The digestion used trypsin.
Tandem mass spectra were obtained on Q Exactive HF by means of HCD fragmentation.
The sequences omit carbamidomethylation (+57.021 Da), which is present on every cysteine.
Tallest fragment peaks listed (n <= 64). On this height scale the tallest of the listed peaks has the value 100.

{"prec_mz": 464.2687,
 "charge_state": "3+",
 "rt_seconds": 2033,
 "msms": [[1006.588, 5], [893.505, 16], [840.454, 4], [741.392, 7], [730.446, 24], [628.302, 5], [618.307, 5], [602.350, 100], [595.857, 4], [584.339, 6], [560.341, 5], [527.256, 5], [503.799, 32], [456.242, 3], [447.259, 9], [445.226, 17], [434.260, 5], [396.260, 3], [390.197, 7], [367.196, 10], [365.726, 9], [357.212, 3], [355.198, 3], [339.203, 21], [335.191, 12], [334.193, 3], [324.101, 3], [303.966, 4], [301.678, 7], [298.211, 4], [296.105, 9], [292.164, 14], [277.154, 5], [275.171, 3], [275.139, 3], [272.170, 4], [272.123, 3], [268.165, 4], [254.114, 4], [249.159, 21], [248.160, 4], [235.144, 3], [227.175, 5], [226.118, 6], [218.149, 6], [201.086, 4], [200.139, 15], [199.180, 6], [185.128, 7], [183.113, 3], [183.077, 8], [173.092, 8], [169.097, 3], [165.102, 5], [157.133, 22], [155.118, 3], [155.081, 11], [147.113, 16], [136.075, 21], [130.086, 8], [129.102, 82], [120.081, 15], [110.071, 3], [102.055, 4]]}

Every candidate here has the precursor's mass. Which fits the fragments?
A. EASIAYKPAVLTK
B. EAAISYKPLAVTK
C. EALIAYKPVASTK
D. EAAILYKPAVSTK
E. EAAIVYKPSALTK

(D)
A count of matched b and y ions gives 4 for A, 8 for B, 11 for C, 16 for D and 8 for E.

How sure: 99%
Labelled peaks: y6 at 602.350; y1-H2O at 129.102; y9(2+) at 503.799; y7 at 730.446; int(AI-CO) at 157.133; int(LY-CO) at 249.159; imm. Y at 136.075; y8 at 893.505; y1 at 147.113; int(YK) at 292.164; y3 at 335.191; b4-H2O at 367.196; y8(2+) at 447.259; y7(2+) at 365.726; b2-H2O at 183.077; a2 at 173.092; y1-NH3 at 130.086; int(AI) at 185.128; y6(2+) at 301.678; int(IL-CO) at 199.180; y6-H2O at 584.339; y4 at 434.260; int(IL) at 227.175; y9 at 1006.588; y10(2+) at 560.341; int(LY) at 277.154; a1 at 102.055; int(PAV) at 268.165; y11(2+) at 595.857; b2 at 201.086; y2 at 248.160; b3-H2O at 254.114; int(AIL) at 298.211; int(PAVS) at 355.198; int(KPAV) at 396.260; y7-NH3(2+) at 357.212; int(PAVST) at 456.242; b3 at 272.123; int(PA) at 169.097